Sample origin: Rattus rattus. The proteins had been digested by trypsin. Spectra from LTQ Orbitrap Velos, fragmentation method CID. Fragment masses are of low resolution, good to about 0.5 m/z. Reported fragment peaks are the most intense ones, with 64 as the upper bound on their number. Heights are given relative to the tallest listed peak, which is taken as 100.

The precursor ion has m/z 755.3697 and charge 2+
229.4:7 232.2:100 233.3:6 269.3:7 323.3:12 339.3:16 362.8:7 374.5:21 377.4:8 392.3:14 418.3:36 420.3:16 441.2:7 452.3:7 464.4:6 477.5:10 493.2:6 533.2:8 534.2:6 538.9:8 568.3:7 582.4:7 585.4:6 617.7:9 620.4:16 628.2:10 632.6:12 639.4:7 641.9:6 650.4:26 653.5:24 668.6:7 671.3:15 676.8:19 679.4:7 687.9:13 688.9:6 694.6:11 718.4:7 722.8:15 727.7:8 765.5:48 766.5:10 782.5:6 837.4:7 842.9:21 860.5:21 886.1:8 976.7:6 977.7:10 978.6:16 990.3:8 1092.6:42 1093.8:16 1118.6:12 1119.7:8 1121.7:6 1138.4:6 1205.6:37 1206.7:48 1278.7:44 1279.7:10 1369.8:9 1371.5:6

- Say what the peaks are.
  232.2 y2, 392.3 b1, 418.3 y4, 533.2 y5, 650.4 b3, 765.5 b4, 766.5 b4 iso1, 860.5 y8, 977.7 b6, 1092.6 b7, 1118.6 y10, 1119.7 y10 iso1, 1278.7 b9, 1279.7 b9 iso1

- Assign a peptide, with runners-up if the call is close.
  * (itraq8)-SEEDLVDADGR (prob. 99%)

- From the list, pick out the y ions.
  y2, y4, y5, y8 and y10.

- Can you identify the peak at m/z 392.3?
  That peak, m/z 392.3, is b1: the first residue (S), charge 1+.